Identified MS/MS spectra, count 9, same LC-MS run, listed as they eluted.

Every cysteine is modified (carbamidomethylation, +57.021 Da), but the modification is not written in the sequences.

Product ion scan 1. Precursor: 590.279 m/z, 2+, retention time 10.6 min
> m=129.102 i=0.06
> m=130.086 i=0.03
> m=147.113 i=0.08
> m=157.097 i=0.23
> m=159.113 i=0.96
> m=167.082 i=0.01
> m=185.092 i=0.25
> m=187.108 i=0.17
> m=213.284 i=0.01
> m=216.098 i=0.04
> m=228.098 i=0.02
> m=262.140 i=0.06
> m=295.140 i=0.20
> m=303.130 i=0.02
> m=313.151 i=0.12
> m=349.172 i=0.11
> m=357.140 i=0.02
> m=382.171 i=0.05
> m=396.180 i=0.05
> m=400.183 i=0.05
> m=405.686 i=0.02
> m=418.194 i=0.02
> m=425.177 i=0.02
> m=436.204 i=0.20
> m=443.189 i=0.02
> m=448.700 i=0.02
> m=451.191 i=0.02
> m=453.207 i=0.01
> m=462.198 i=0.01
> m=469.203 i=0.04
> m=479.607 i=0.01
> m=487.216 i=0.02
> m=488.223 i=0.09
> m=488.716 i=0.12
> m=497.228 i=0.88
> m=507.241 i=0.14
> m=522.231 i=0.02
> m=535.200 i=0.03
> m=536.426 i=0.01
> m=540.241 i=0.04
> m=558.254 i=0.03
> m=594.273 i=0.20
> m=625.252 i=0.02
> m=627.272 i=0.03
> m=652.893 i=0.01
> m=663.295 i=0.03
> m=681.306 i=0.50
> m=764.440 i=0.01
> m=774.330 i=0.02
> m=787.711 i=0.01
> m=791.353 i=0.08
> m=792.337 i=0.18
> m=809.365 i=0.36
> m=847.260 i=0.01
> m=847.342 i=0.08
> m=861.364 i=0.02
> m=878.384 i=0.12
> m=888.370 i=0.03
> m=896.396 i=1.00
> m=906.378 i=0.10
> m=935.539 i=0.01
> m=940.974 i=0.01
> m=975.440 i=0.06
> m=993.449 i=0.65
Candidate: SVPSQSSASSDK
Certainty: 99%
Other contenders: nothing close
Chemical formula: C46H78N14O22
Bonds covered: 10 of 11
Neutral mass: 1178.543 Da
Fragment assignments: 129.102 -> y1-H2O, 130.086 -> y1-NH3, 147.113 -> y1, 157.097 -> PS-CO internal, 159.113 -> a2, 167.082 -> PS-H2O internal, 185.092 -> PS internal, 187.108 -> b2, 216.098 -> SQ internal, 262.140 -> y2, 295.140 -> PSQ-H2O internal, 303.130 -> SQS internal, 313.151 -> PSQ internal, 349.172 -> y3, 396.180 -> y8-H2O 2+, 400.183 -> PSQS internal, 418.194 -> y4-H2O, 436.204 -> y4, 448.700 -> y9 2+, 487.216 -> PSQSS internal, 488.223 -> y10-H2O 2+, 488.716 -> y10-NH3 2+, 497.228 -> y10 2+, 507.241 -> y5, 558.254 -> PSQSSA internal, 594.273 -> y6, 663.295 -> y7-H2O, 681.306 -> y7, 791.353 -> y8-H2O, 792.337 -> y8-NH3, 809.365 -> y8, 878.384 -> y9-H2O, 896.396 -> y9, 975.440 -> y10-H2O, 993.449 -> y10

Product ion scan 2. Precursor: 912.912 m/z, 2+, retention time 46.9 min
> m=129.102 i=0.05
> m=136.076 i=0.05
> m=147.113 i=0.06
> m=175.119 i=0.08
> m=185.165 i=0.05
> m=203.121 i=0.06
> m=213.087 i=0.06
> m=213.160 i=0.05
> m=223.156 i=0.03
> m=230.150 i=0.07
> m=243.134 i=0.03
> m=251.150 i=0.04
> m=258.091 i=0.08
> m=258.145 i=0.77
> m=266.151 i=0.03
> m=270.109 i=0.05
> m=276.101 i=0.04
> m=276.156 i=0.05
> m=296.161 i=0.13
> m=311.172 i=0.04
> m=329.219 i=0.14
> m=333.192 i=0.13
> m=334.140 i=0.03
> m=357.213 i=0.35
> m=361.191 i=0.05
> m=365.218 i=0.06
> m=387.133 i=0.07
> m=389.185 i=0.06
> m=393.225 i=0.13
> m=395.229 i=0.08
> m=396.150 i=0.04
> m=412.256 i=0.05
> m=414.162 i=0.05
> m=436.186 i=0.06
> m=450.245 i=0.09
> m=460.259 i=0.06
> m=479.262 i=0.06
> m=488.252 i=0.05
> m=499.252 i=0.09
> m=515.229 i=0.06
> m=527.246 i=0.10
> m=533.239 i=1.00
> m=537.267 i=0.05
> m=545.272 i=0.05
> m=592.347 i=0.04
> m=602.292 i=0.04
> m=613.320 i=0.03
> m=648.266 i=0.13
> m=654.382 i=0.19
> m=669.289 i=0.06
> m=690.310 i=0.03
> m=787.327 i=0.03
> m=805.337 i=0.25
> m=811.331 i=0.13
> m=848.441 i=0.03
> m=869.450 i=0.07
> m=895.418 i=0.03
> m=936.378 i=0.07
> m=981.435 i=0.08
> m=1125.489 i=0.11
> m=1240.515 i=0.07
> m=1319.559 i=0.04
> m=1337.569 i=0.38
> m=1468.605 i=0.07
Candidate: SGIVMPDGSGIYDPCEK
Certainty: 99%
Other contenders: nothing close
Chemical formula: C77H121N19O28S2
Bonds covered: 12 of 16
Neutral mass: 1823.809 Da
Fragment assignments: 129.102 -> y1-H2O, 136.076 -> immonium Y, 147.113 -> y1, 185.165 -> IV-CO internal, 213.087 -> PD internal, 213.160 -> IV internal, 230.150 -> a3, 258.091 -> PC internal, 258.145 -> b3, 270.109 -> PDG internal, 276.156 -> y2, 329.219 -> a4, 357.213 -> b4, 387.133 -> PCE internal, 414.162 -> PDGSG internal, 436.186 -> y3, 460.259 -> a5, 488.252 -> b5, 515.229 -> y4-H2O, 527.246 -> PDGSGI internal, 533.239 -> y4, 648.266 -> y5, 669.289 -> y12 2+, 811.331 -> y6, 981.435 -> y8, 1125.489 -> y10, 1240.515 -> y11, 1319.559 -> y12-H2O, 1337.569 -> y12, 1468.605 -> y13

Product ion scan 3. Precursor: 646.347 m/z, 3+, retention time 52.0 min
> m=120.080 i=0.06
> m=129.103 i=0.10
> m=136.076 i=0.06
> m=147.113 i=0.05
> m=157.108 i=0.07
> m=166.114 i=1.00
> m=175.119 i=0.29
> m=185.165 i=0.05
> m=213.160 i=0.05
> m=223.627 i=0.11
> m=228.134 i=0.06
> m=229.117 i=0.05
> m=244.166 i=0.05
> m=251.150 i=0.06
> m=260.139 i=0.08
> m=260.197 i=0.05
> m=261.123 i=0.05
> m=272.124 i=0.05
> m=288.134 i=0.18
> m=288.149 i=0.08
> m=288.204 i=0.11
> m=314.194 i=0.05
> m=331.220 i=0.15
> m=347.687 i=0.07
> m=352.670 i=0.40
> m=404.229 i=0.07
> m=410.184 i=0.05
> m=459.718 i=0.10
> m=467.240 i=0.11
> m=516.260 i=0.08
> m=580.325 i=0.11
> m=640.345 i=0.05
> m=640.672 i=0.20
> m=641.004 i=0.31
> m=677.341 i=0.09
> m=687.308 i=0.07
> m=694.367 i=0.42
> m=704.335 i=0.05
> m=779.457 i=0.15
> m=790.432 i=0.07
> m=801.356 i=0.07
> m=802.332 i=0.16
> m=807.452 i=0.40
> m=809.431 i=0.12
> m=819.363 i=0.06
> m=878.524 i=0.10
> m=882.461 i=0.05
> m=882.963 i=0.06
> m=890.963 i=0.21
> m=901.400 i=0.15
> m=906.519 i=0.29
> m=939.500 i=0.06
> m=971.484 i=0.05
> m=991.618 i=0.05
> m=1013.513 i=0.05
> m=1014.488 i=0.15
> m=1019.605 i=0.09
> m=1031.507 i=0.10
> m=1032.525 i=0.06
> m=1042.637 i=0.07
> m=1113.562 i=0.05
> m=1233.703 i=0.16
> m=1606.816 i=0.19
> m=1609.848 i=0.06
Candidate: RYFLNLVLVDEEDRR
Certainty: 99%
Other contenders: nothing close
Chemical formula: C86H137N25O26
Bonds covered: 14 of 14
Neutral mass: 1936.019 Da
Fragment assignments: 120.080 -> immonium F, 136.076 -> immonium Y, 157.108 -> y1-H2O, 166.114 -> y2 2+, 175.119 -> y1, 185.165 -> LV-CO internal, 213.160 -> LV internal, 223.627 -> y3 2+, 228.134 -> LN internal, 288.149 -> y4 2+, 314.194 -> y2-NH3, 331.220 -> y2, 347.687 -> b5 2+, 352.670 -> y5 2+, 404.229 -> b6 2+, 410.184 -> y6 2+, 459.718 -> y7 2+, 467.240 -> b3, 516.260 -> y8 2+, 580.325 -> b4, 640.345 -> precursor-H2O 3+, 640.672 -> precursor-NH3 3+, 641.004 -> precursor-NH3 3+ iso1, 677.341 -> b5-NH3, 687.308 -> y5-NH3, 694.367 -> b5, 704.335 -> y5, 779.457 -> a6, 790.432 -> b6-NH3, 801.356 -> y6-H2O, 802.332 -> y6-NH3, 807.452 -> b6, 809.431 -> y13 2+, 819.363 -> y6, 878.524 -> a7, 882.461 -> y14-NH3 2+, 882.963 -> y14-NH3 2+ iso1, 890.963 -> y14 2+, 901.400 -> y7-NH3, 906.519 -> b7, 1014.488 -> y8-NH3, 1019.605 -> b8, 1031.507 -> y8, 1113.562 -> y9-NH3, 1233.703 -> b10, 1606.816 -> b13

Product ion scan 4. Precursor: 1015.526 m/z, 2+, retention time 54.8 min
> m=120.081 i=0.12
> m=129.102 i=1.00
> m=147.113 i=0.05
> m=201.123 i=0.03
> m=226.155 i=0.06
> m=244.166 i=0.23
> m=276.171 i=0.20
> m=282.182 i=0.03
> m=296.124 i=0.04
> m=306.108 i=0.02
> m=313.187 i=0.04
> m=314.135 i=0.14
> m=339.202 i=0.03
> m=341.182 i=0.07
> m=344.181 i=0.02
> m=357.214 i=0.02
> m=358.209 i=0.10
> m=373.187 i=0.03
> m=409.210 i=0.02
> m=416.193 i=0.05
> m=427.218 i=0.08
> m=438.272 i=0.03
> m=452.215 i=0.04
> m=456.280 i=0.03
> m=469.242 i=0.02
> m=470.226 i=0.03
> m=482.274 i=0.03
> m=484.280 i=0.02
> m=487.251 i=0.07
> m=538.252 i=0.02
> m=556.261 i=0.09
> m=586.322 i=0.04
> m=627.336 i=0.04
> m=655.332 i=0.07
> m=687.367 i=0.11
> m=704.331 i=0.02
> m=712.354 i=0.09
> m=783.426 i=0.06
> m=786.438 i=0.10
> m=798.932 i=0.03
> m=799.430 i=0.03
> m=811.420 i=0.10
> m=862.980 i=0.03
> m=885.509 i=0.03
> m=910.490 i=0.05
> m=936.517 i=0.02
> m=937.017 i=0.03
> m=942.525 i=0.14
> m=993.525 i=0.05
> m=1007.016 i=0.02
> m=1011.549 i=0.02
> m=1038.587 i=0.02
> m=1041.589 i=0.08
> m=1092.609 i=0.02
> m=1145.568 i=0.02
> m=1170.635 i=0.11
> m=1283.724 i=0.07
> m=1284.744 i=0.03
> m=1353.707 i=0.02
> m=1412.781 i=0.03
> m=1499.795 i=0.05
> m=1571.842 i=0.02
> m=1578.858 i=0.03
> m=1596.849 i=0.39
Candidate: [Carbamyl]-DFKPSEIEVGVVTVENPK
Certainty: 99%
Other contenders: nothing close
Chemical formula: C90H144N22O31
Bonds covered: 17 of 17
Neutral mass: 2029.037 Da
Fragment assignments: 120.081 -> immonium F, 129.102 -> y1-H2O, 147.113 -> y1, 201.123 -> VT internal, 226.155 -> y2-H2O, 244.166 -> y2, 276.171 -> FK internal, 296.124 -> PSE-H2O internal, 306.108 -> b2, 313.187 -> KPS internal, 314.135 -> PSE internal, 341.182 -> y3-NH3, 357.214 -> GVVT internal, 358.209 -> y3, 416.193 -> b3-H2O, 427.218 -> PSEI internal, 469.242 -> y4-H2O, 470.226 -> y4-NH3, 487.251 -> y4, 556.261 -> PSEIE internal, 586.322 -> y5, 655.332 -> PSEIEV internal, 687.367 -> y6, 786.438 -> y7, 798.932 -> y15 2+, 799.430 -> y15 2+ iso1, 862.980 -> y16 2+, 885.509 -> y8, 936.517 -> y17 2+, 937.017 -> y17 2+ iso1, 942.525 -> y9, 1007.016 -> precursor-NH3 2+, 1041.589 -> y10, 1170.635 -> y11, 1283.724 -> y12, 1412.781 -> y13, 1499.795 -> y14, 1578.858 -> y15-H2O, 1596.849 -> y15

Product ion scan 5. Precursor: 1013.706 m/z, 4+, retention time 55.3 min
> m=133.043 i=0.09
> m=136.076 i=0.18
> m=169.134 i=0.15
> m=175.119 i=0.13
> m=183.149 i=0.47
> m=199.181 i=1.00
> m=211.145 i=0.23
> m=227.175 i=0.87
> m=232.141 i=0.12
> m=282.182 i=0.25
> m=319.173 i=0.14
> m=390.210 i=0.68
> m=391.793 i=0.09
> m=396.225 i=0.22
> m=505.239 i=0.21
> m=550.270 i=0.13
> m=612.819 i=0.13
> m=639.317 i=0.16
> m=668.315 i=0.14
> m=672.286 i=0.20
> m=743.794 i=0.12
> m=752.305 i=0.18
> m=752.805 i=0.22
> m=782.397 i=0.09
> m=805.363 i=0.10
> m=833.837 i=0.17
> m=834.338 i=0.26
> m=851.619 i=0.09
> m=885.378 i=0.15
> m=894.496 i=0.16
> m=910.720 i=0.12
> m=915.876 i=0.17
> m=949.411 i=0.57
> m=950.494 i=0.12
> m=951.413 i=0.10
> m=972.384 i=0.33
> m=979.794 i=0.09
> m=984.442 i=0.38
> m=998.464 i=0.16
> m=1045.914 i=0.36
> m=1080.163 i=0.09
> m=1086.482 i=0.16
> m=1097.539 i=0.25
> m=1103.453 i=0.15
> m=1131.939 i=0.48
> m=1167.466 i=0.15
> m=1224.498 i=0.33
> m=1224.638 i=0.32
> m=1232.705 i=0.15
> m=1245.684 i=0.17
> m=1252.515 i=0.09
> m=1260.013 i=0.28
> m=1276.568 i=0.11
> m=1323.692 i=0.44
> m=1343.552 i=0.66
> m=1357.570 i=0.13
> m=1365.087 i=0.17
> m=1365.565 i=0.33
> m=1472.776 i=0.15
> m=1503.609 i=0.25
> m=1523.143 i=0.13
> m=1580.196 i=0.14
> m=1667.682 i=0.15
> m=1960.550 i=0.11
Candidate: ILIGVCTHLGCVPIANAGDFGGYYCPCHGSHYDASGR
Certainty: 99%
Other contenders: nothing close
Chemical formula: C175H259N51O53S4
Bonds covered: 24 of 36
Neutral mass: 4050.795 Da
Fragment assignments: 133.043 -> immonium C(cam), 136.076 -> immonium Y, 175.119 -> y1, 183.149 -> PI-CO internal, 199.181 -> a2, 211.145 -> PI internal, 227.175 -> b2, 232.141 -> y2, 282.182 -> PIA internal, 319.173 -> y3, 390.210 -> y4, 396.225 -> PIAN internal, 505.239 -> y5, 612.819 -> b11 2+, 668.315 -> y6, 672.286 -> y12 2+, 743.794 -> y13-NH3 2+, 752.305 -> y13 2+, 752.805 -> y13 2+ iso1, 805.363 -> y7, 833.837 -> y14 2+, 834.338 -> y14 2+ iso1, 894.496 -> b8, 949.411 -> y9, 972.384 -> y17 2+, 1045.914 -> y18 2+, 1086.482 -> y10, 1103.453 -> y19 2+, 1131.939 -> y20 2+, 1167.466 -> y21 2+, 1224.498 -> y22 2+, 1224.638 -> b11, 1260.013 -> y23 2+, 1323.692 -> b12, 1343.552 -> y12, 1365.087 -> y25 2+, 1503.609 -> y13, 1523.143 -> y28 2+

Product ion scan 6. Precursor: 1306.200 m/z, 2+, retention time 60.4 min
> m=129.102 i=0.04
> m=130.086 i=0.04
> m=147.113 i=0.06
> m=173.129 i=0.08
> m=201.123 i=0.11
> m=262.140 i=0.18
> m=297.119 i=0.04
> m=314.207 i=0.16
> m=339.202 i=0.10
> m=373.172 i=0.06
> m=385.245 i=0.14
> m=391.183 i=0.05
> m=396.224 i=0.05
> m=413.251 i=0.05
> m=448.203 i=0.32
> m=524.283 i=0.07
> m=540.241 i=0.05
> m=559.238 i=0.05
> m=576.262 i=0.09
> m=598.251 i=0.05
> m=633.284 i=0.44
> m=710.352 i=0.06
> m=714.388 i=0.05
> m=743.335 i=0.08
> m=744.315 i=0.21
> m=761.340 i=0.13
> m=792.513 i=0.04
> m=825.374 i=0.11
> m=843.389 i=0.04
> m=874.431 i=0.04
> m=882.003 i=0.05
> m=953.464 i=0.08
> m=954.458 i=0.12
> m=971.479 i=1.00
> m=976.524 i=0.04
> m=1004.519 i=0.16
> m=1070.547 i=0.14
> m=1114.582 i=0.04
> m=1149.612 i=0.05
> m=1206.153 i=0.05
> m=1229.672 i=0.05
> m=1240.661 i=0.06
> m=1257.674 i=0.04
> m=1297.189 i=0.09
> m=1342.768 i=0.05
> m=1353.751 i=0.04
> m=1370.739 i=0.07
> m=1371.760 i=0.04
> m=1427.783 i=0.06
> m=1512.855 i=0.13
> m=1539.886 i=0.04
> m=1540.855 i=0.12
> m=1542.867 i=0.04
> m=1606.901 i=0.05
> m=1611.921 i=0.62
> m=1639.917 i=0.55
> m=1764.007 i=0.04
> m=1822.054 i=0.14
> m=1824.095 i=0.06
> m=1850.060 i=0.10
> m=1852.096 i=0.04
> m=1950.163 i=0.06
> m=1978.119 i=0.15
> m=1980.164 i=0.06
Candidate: SLIAFNSDRPGVLGIVPLQGQGEDK via the M+1 peak
Certainty: 90%
Other contenders: nothing close
Chemical formula: C115H188N32O37
Bonds covered: 18 of 24
Neutral mass: 2610.385 Da (M+1 peak)
Fragment assignments: 129.102 -> y1-H2O, 130.086 -> y1-NH3, 147.113 -> y1, 173.129 -> a2, 201.123 -> b2, 262.140 -> y2, 314.207 -> b3, 339.202 -> PLQ internal, 373.172 -> y3-H2O, 385.245 -> b4, 391.183 -> y3, 396.224 -> PLQG internal, 448.203 -> y4, 524.283 -> PLQGQ internal, 559.238 -> y5-NH3, 576.262 -> y5, 633.284 -> y6, 714.388 -> b14 2+, 743.335 -> y7-H2O, 744.315 -> y7-NH3, 761.340 -> y7, 874.431 -> y8, 882.003 -> y17 2+, 953.464 -> y9-H2O, 954.458 -> y9-NH3, 971.479 -> y9, 976.524 -> a9, 1004.519 -> b9, 1070.547 -> y10, 1229.672 -> a12, 1240.661 -> y12, 1257.674 -> b12, 1297.189 -> precursor-NH3 2+, 1353.751 -> y13, 1370.739 -> b13, 1427.783 -> b14, 1512.855 -> a15, 1540.855 -> b15, 1606.901 -> y16, 1611.921 -> a16, 1639.917 -> b16, 1822.054 -> a18, 1850.060 -> b18, 1978.119 -> b19

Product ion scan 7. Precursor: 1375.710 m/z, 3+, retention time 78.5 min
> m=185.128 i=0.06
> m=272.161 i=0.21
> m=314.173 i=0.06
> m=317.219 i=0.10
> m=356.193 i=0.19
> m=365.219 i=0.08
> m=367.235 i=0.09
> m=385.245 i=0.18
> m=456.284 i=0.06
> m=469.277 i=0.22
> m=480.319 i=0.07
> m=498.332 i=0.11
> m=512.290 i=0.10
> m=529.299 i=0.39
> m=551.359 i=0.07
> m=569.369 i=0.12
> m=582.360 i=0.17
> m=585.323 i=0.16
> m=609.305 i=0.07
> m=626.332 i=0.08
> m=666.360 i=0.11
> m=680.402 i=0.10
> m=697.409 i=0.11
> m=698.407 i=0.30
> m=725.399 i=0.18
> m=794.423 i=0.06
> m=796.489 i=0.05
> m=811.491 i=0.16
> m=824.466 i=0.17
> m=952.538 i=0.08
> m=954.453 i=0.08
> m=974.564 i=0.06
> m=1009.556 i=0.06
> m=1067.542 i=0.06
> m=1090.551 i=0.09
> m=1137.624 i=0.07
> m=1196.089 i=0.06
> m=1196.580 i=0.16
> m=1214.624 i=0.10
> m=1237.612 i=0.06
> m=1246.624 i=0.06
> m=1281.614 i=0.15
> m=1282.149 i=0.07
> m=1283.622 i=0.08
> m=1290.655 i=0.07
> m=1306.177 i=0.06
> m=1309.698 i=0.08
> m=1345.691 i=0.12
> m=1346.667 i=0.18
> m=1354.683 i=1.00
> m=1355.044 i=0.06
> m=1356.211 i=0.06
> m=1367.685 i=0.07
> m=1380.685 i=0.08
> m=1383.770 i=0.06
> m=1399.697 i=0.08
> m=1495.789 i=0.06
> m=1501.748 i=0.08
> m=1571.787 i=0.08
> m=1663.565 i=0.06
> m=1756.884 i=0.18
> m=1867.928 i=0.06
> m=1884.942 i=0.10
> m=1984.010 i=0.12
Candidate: SALLLAEIYSEAGVPPGLFNVVQGGAATGQFLCQHPDVAK
Certainty: 90%
Other contenders: nothing close
Chemical formula: C186H290N48O56S
Bonds covered: 21 of 39
Neutral mass: 4124.108 Da
Fragment assignments: 185.128 -> AL internal, 272.161 -> b3, 314.173 -> LAE internal, 317.219 -> y3, 365.219 -> PPGL internal, 367.235 -> b4-H2O, 385.245 -> b4, 480.319 -> b5-H2O, 498.332 -> b5, 512.290 -> PPGLF internal, 529.299 -> y5, 551.359 -> b6-H2O, 569.369 -> b6, 626.332 -> PPGLFN internal, 666.360 -> y6, 680.402 -> b7-H2O, 698.407 -> b7, 794.423 -> y7, 811.491 -> b8, 954.453 -> y8, 974.564 -> b9, 1067.542 -> y9, 1090.551 -> y21-NH3 2+, 1196.580 -> y10-H2O, 1214.624 -> y10, 1306.177 -> y25 2+, 1345.691 -> y26-H2O 2+, 1354.683 -> y26 2+, 1399.697 -> y12, 1571.787 -> y14, 1756.884 -> y17, 1884.942 -> y18, 1984.010 -> y38 2+

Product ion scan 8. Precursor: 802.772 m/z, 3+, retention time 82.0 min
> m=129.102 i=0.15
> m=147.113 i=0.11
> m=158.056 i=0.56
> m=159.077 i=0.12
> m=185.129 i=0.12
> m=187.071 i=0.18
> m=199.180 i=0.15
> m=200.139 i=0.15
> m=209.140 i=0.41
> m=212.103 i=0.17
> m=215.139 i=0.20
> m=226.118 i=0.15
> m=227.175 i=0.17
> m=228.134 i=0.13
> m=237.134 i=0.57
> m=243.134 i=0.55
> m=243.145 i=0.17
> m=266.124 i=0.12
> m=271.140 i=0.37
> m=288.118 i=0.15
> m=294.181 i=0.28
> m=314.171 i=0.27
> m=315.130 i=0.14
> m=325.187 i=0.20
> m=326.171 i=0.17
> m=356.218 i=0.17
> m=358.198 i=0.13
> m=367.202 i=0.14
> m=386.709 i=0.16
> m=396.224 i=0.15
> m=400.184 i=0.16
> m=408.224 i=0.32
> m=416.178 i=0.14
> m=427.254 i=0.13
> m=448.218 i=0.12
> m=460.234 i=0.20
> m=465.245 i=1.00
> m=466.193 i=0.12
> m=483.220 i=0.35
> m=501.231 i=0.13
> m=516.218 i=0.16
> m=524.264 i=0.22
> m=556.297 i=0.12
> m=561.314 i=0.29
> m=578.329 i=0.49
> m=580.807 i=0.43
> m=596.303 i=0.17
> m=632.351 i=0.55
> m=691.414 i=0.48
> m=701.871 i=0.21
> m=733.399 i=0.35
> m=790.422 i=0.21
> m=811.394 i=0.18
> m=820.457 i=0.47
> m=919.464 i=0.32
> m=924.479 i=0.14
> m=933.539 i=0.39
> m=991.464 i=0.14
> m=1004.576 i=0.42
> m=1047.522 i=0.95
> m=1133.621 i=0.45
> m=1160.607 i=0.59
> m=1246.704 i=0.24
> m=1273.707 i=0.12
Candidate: HVPNIATGEQLLEALELLGNFK
Certainty: 99%
Other contenders: nothing close
Chemical formula: C109H176N28O33
Bonds covered: 18 of 21
Neutral mass: 2405.294 Da
Fragment assignments: 129.102 -> y1-H2O, 147.113 -> y1, 159.077 -> TG internal, 185.129 -> IA internal, 187.071 -> GE internal, 199.180 -> LL-CO internal, 200.139 -> NI-CO internal, 209.140 -> a2, 212.103 -> PN internal, 215.139 -> LE-CO internal, 227.175 -> LL internal, 228.134 -> NI internal, 237.134 -> b2, 243.134 -> LE internal, 288.118 -> TGE internal, 294.181 -> y2, 314.171 -> LEA internal, 315.130 -> GEQ internal, 325.187 -> PNI internal, 356.218 -> LLE internal, 358.198 -> b7-H2O 2+, 367.202 -> b7 2+, 386.709 -> b8-H2O 2+, 396.224 -> PNIA internal, 408.224 -> y3, 416.178 -> TGEQ internal, 427.254 -> LLEA internal, 448.218 -> y4-NH3, 460.234 -> b9 2+, 465.245 -> y4, 524.264 -> b10 2+, 561.314 -> b5, 578.329 -> y5, 580.807 -> b11 2+, 632.351 -> b6, 691.414 -> y6, 701.871 -> b13 2+, 733.399 -> b7, 790.422 -> b8, 820.457 -> y7, 919.464 -> b9, 933.539 -> y8, 1004.576 -> y9, 1047.522 -> b10, 1133.621 -> y10, 1160.607 -> b11, 1246.704 -> y11

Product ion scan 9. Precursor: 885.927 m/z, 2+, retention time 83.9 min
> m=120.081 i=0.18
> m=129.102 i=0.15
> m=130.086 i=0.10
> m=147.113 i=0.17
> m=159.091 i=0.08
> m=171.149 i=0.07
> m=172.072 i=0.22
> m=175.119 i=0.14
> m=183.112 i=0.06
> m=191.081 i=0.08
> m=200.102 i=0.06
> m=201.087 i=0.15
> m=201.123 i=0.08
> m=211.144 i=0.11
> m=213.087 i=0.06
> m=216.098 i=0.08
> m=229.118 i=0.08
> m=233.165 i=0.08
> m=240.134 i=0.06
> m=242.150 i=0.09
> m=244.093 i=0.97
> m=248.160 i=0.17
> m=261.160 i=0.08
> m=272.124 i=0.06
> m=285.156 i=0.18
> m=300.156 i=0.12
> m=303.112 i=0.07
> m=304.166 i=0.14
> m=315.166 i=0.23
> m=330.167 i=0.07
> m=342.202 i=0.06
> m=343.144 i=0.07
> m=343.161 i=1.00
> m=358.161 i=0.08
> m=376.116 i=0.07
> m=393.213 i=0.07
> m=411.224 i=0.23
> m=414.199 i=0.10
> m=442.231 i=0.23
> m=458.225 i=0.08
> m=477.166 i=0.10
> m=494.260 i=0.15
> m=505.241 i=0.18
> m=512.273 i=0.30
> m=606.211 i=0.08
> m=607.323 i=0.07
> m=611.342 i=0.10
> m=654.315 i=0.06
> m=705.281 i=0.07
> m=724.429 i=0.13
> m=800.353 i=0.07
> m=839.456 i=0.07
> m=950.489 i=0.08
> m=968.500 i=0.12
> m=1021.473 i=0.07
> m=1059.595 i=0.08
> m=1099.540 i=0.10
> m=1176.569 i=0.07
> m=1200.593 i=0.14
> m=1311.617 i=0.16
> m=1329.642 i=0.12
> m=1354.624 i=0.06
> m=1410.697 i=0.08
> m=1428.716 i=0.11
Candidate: [Carbamyl]-AEVVETMEDLVTYTK
Certainty: 99%
Other contenders: nothing close
Chemical formula: C76H123N17O29S
Bonds covered: 13 of 14
Neutral mass: 1769.839 Da
Fragment assignments: 129.102 -> y1-H2O, 130.086 -> y1-NH3, 147.113 -> y1, 183.112 -> VT-H2O internal, 201.123 -> VT internal, 216.098 -> a2, 229.118 -> EV internal, 244.093 -> b2, 248.160 -> y2, 315.166 -> a3, 330.167 -> VET internal, 343.161 -> b3, 358.161 -> EDL internal, 376.116 -> MED internal, 393.213 -> y3-H2O, 411.224 -> y3, 442.231 -> b4, 477.166 -> TMED internal, 494.260 -> y4-H2O, 512.273 -> y4, 611.342 -> y5, 654.315 -> b6-H2O, 724.429 -> y6, 839.456 -> y7, 950.489 -> y8-H2O, 968.500 -> y8, 1099.540 -> y9, 1200.593 -> y10, 1311.617 -> y11-H2O, 1329.642 -> y11, 1410.697 -> y12-H2O, 1428.716 -> y12

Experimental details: The sample comes from Homo sapiens. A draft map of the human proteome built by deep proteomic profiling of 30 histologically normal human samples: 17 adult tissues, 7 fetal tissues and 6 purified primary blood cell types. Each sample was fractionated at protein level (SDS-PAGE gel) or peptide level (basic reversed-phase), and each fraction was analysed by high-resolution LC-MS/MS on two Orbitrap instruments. Recorded for this sample: clinical group: histologically normal; time: adult; material: monocytes; extract: basic reversed-phase peptide fractionation; method: basic reversed-phase fractionation, LTQ Orbitrap Elite; fraction: 05. Fragmentation: HCD.